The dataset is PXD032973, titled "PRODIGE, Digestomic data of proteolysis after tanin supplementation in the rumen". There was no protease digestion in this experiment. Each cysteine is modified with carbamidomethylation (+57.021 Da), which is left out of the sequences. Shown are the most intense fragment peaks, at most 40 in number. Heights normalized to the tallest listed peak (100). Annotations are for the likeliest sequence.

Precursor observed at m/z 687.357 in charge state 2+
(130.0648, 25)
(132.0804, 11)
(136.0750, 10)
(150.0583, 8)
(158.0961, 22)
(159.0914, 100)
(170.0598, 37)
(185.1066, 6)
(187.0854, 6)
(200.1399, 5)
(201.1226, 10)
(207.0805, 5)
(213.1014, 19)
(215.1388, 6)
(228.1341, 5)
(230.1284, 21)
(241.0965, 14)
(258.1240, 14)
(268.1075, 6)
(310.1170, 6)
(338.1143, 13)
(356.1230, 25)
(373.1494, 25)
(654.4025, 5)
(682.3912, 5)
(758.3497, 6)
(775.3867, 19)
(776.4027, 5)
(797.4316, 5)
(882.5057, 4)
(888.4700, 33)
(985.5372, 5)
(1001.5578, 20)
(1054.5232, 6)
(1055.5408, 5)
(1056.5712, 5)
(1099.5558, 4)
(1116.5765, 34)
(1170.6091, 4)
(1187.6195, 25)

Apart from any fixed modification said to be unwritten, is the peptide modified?
No, none.

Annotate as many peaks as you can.
y_1 = 150.0583, imm W = 159.0914, internal IN-CO = 200.1399, y_2 = 207.0805, internal IN = 228.1341, a_2 = 230.1284, b_2 = 258.1240, b_3 = 373.1494, y_7-NH3 = 758.3497, y_7 = 775.3867, y_8 = 888.4700, y_9 = 1001.5578, y_10-NH3 = 1099.5558, y_10 = 1116.5765, y_11-NH3 = 1170.6091, y_11 = 1187.6195

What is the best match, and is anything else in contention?
  WADIINRANLGM (confidence 90%)

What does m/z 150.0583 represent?
m/z 150.0583 represents y_1, namely the last residue (M), charge 1+.

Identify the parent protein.
Photosystem II protein D1 (psbA, P04998, Medicago sativa), residues 317 to 328 (shared; other genes: 8).